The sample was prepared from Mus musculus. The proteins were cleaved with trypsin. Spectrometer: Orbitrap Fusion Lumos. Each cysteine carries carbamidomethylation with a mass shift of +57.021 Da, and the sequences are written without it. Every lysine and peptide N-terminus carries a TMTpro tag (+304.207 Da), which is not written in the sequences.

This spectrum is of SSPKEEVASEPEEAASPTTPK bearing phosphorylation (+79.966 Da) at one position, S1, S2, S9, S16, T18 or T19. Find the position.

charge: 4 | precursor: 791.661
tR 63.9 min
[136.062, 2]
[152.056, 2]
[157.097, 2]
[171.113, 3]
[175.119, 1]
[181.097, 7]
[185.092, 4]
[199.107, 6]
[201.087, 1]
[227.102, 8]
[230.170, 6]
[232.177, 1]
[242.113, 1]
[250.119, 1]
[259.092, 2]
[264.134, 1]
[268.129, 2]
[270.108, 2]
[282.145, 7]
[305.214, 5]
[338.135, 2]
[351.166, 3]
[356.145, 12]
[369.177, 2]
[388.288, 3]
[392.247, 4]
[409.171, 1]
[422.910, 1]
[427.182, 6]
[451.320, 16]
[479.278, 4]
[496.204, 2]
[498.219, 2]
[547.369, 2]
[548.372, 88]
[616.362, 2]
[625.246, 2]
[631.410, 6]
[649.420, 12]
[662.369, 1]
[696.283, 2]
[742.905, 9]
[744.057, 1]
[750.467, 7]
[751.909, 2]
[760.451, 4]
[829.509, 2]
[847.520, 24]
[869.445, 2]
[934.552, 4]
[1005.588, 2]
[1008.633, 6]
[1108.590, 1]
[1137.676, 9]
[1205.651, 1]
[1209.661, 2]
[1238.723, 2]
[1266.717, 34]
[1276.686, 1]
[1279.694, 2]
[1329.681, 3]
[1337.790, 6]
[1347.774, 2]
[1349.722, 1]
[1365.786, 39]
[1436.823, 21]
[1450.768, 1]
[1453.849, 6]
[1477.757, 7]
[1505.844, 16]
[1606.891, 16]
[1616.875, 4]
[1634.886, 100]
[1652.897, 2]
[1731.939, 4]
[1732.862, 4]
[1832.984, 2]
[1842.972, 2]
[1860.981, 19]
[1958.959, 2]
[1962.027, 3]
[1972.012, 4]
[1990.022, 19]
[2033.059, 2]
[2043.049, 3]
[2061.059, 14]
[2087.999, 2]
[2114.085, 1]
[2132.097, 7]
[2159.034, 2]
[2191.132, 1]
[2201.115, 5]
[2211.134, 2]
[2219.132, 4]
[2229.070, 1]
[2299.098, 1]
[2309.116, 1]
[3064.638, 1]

Evidence: b(6) at 1266.717, b(7) at 1365.786 and b(8) at 1436.823. Fits S9. Does not fit S2. For y(6) at 934.552, b(10) at 1732.862 and b(14) at 2159.034, S9 gives a match and placement on S16 gives none. Placement on S9 fits b(6) at 1266.717, b(7) at 1365.786 and b(8) at 1436.823; placement on S1 does not. S9 carries the modification: SSPKEEVAS(+79.97)EPEEAASPTTPK.

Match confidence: near certain, 99%
Peak assignments: {"1634.886": "b(10)-H3PO4", "548.372": "y(2)", "1365.786": "b(7)", "1266.717": "b(6)", "847.520": "y(5)", "1436.823": "b(8)", "1990.022": "b(13)-H3PO4", "1860.981": "b(12)-H3PO4", "1505.844": "b(9)-H3PO4", "451.320": "y(1)", "2061.059": "b(14)-H3PO4", "356.145": "EPE internal", "649.420": "y(3)", "1137.676": "b(5)", "227.102": "EP internal", "181.097": "PT-H2O internal", "2132.097": "b(15)-H3PO4", "750.467": "y(4)", "1008.633": "b(4)", "427.182": "PEEA internal", "631.410": "y(3)-H2O", "1337.790": "a(7)", "199.107": "PT internal", "305.214": "cleaved tag", "934.552": "y(6)", "1731.939": "b(11)-H3PO4", "479.278": "b(2)", "2219.132": "b(16)-H3PO4", "1732.862": "b(10)", "392.247": "b(1)", "185.092": "SP internal", "171.113": "VA internal", "498.219": "PEEAA internal", "1238.723": "a(6)", "2159.034": "b(14)", "157.097": "SP-CO internal", "1958.959": "b(12)", "2087.999": "b(13)", "338.135": "EPE-H2O internal", "829.509": "y(5)-H2O", "1005.588": "y(7)", "1347.774": "b(7)-H2O", "259.092": "EE internal", "2299.098": "b(16)-H2O", "201.087": "EA internal"}